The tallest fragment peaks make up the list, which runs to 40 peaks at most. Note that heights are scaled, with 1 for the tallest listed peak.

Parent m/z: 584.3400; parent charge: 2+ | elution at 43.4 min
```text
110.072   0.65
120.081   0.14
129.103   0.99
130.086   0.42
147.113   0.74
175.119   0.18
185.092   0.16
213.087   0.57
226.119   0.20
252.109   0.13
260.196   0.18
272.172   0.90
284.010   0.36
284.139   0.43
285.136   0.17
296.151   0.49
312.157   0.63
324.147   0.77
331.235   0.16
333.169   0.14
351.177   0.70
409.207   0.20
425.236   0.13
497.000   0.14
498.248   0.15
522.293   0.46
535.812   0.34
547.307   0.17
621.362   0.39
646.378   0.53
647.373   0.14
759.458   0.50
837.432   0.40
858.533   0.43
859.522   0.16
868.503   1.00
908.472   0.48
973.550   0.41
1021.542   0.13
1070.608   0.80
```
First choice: PPDVLVSEAIK, 0.90
PTMs: none; Chemical formula: C53H90N12O17; Calculated monoisotopic mass: 1166.6547 Da; Mass error: +9.2 ppm; Share of listed intensity explained: 57%; Source protein: DNA-directed RNA polymerases I and III subunit RPAC1 (POLR1C, O15160); Location: 317-327; Species: Homo sapiens; Order taken from the database: S7-E8
Marked peaks: 129.103 = y1-H2O, 130.086 = y1-NH3, 147.113 = y1, 185.092 = int. PD-CO, 213.087 = int. PD, 260.196 = y2, 312.157 = int. PDV, 331.235 = y3, 409.207 = b4, 425.236 = int. PDVL, 522.293 = b5, 535.812 = y10^2, 547.307 = y5, 621.362 = b6, 646.378 = y6, 759.458 = y7, 837.432 = b8, 858.533 = y8, 908.472 = b9, 973.550 = y9, 1021.542 = b10, 1070.608 = y10

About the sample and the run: Source species: Homo sapiens. Spectra were acquired by HCD fragmentation.